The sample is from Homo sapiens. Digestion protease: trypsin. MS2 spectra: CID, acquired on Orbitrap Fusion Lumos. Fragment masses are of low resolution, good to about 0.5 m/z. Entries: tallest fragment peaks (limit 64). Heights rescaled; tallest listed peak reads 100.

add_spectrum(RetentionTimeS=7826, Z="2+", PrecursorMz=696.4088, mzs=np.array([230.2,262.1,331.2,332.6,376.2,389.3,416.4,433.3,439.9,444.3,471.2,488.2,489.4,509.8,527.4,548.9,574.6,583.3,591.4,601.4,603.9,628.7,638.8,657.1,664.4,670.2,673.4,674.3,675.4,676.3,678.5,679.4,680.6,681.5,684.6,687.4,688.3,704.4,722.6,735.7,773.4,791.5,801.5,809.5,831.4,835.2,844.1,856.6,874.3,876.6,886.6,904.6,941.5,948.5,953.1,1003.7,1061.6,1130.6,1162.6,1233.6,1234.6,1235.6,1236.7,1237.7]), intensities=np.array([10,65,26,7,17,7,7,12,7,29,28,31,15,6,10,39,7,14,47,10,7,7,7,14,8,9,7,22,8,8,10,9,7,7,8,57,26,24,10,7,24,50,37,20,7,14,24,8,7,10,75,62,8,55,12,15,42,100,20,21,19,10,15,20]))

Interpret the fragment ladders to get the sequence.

With a charge of 2+, the precursor at m/z 696.4088 amounts to 1390.803 Da as a neutral molecule.

y series, reading in from the C-terminus, initial value water plus a proton (19.018):
y2 262.1: +243.1 = a gap that could be D + Q, or E + N, or G + W, or R + S
y4 488.2: +226.1 = a gap that could be E + P, or L/I + L/I
y5 601.4: +113.2 = L/I
y6 688.3: +86.9 = S
y7 801.5: +113.2 = L/I
y8 948.5: +147.0 = F
y9 1061.6: +113.1 = L/I
MH+ minus the last y ion: 330.2 = T with the terminal +229.16

b ions read from the N-terminal end; the starting point is a proton (1.007):
b1 331.2: +330.2 = T with the terminal +229.16
b2 444.3: +113.1 = L/I
b3 591.4: +147.1 = F
b4 704.4: +113.0 = L/I
b5 791.5: +87.1 = S
b6 904.6: +113.1 = L/I
b8 1130.6: +226.0 = a gap that could be E + P, or L/I + L/I
Step from the final b ion to the whole peptide (MH+ - H2O): 243.2 = a gap that could be D + Q, or E + N, or G + W, or R + S

Result: [+229.1629]-TLFLSL[226.0][243.1], incomplete where a mass is shown. L is written for L/I.

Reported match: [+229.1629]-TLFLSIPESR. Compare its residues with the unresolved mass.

The gap of 226.0 is PE, calculated 226.095.
The gap of 243.1 is SR, calculated 243.133.
Peptide mass: 1390.802 Da (calculated).

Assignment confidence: 0.99
Identified fragments: 1130.6 (b8), 886.6 (b6-H2O), 262.1 (y2), 904.6 (b6), 687.4 (parent-H2O^2), 948.5 (y8), 791.5 (b5), 591.4 (b3), 1061.6 (y9), 801.5 (y7), 488.2 (y4), 444.3 (b2), 471.2 (y4-NH3), 688.3 (y6), 331.2 (b1), 704.4 (b4), 773.4 (b5-H2O), 583.3 (y5-H2O), 601.4 (y5), 416.4 (a2)